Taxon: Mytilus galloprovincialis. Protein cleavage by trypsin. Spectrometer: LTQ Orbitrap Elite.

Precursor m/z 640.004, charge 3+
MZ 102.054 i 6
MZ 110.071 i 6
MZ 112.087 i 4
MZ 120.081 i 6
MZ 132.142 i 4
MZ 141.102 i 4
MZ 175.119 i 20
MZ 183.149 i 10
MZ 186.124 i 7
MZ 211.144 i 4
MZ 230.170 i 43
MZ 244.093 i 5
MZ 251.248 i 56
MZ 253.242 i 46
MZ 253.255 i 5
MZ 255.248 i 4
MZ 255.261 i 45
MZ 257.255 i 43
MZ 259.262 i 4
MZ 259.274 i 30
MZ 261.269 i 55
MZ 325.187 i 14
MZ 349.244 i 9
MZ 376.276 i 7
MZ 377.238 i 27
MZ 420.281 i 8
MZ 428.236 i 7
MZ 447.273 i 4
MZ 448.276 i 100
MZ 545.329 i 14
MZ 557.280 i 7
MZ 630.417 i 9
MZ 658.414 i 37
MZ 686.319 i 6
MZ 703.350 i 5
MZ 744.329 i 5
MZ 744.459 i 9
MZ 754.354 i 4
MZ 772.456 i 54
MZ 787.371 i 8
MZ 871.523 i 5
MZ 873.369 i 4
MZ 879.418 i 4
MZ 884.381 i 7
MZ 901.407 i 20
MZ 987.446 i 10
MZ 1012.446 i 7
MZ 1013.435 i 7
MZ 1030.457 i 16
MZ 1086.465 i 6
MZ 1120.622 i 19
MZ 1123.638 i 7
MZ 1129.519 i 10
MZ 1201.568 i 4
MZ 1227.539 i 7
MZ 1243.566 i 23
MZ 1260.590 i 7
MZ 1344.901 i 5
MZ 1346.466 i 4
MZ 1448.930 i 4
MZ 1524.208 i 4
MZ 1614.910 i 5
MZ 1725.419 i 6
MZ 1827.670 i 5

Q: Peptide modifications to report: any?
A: Reportable modification: yes; a TMT 6/10/11-plex tag on the N-terminus.

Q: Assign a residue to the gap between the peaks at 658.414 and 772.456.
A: The step is 114.042; asparagine (N) has residue mass 114.043 and matches it.

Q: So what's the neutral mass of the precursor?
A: Mass (neutral) 1916.990 Da, computed as (m/z − 1.00728) × 3.

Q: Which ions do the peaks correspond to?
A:
mz,ion
175.12,y1+ +R
703.35,y5+
1260.59,y10+
377.24,b1+ +[TMT6plex]-F
448.28,b2+ +A
545.33,b3+ +P
658.41,b4+ +I
772.46,b5+ +N
871.52,b6+ +V
428.24,y3-NH3+
557.28,y4-NH3+
686.32,y5-NH3+
787.37,y6-NH3+
901.41,y7-NH3+
1030.46,y8-NH3+
1129.52,y9-NH3+
1243.57,y10-NH3+
349.24,a1+
420.28,a2+
630.42,a4+
744.46,a5+
183.15,PI-CO internal
211.14,PI internal
244.09,EN internal
325.19,PIN internal
102.05,imm(E)
112.09,imm(R-NH3)
120.08,imm(F)
230.17,whole tag

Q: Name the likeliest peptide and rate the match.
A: [TMT6plex]-FAPINVENTEENRR
Confidence: 0.99
Other contenders: none close

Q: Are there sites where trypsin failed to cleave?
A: missed=1; after R13.

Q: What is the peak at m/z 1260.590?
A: The peak at m/z 1260.590 is assigned to y10+, which represents the last 10 residues (NVENTEENRR), charge 1+.